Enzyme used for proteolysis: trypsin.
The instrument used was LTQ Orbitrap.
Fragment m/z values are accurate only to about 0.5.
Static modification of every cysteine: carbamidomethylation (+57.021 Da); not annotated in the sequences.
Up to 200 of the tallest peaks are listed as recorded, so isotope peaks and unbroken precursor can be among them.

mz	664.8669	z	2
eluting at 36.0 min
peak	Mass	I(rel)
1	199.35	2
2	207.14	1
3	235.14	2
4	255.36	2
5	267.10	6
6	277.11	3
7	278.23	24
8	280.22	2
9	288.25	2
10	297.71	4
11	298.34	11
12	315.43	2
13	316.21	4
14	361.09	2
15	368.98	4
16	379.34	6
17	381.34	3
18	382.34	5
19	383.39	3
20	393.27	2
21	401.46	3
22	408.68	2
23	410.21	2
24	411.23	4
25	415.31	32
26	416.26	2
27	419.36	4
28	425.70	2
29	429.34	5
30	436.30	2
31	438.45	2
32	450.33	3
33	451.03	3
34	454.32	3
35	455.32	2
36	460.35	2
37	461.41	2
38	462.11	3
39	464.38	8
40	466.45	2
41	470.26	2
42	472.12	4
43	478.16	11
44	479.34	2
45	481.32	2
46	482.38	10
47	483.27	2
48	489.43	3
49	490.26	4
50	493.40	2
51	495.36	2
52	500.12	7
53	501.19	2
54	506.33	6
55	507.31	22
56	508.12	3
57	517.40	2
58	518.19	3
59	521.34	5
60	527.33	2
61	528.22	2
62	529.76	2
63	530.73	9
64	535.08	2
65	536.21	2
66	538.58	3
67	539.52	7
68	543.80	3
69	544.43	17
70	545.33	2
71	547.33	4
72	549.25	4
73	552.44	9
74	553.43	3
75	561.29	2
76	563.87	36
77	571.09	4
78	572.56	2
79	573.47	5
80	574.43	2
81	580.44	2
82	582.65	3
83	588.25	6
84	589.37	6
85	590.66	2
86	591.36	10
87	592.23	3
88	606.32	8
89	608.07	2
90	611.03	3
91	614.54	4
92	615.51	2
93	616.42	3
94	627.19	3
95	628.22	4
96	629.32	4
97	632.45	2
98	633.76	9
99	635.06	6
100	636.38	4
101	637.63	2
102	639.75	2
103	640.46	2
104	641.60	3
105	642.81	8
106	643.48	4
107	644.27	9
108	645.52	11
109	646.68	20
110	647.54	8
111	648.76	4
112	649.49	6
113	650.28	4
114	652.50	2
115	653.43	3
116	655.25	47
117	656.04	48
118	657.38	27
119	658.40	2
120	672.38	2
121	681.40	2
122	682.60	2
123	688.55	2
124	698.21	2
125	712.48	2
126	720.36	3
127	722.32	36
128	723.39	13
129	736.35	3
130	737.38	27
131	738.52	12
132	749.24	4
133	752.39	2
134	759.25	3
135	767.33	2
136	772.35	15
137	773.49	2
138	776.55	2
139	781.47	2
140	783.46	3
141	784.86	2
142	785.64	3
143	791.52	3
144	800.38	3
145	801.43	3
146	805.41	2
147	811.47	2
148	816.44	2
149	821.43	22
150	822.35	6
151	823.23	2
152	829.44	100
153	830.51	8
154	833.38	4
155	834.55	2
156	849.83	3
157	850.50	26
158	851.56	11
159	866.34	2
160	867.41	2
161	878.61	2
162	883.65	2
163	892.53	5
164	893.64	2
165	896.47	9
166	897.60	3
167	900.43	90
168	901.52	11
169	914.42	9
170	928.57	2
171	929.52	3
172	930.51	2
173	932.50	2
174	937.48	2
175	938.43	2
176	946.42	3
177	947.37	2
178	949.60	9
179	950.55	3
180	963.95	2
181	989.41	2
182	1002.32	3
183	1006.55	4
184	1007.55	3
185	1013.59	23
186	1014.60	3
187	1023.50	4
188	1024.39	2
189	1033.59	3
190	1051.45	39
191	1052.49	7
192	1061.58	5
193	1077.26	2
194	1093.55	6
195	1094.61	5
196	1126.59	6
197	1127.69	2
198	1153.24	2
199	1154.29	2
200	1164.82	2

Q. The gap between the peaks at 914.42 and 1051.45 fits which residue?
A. The distance between the peaks is 137.03, which fits the residue mass of histidine (H), 137.06.

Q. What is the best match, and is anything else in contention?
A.
#1 TTLLAGDIEHPR(+6), 0.99

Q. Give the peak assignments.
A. {"278.23": "y(2)", "288.25": "a(3)", "316.21": "b(3)", "411.23": "b(4)-H2O", "415.31": "y(3)", "416.26": "y(3) isotope", "429.34": "b(4)", "482.38": "b(5)-H2O", "483.27": "b(5)-H2O isotope", "507.31": "y(9) 2+", "544.43": "y(4)", "545.33": "y(4) isotope", "563.87": "y(10) 2+", "656.04": "p-H2O 2+", "657.38": "y(5)", "658.40": "y(5) isotope", "672.38": "b(7)", "772.35": "y(6)", "773.49": "y(6) isotope", "829.44": "y(7)", "830.51": "y(7) isotope", "896.47": "b(9)-H2O", "897.60": "b(9)-H2O isotope", "900.43": "y(8)", "901.52": "y(8) isotope", "914.42": "b(9)", "1013.59": "y(9)", "1014.60": "y(9) isotope", "1033.59": "b(10)-H2O", "1051.45": "b(10)", "1052.49": "b(10) isotope"}

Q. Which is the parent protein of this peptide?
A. Prolow-density lipoprotein receptor-related protein 1 (Lrp1, Q91ZX7), residues 1380 to 1391.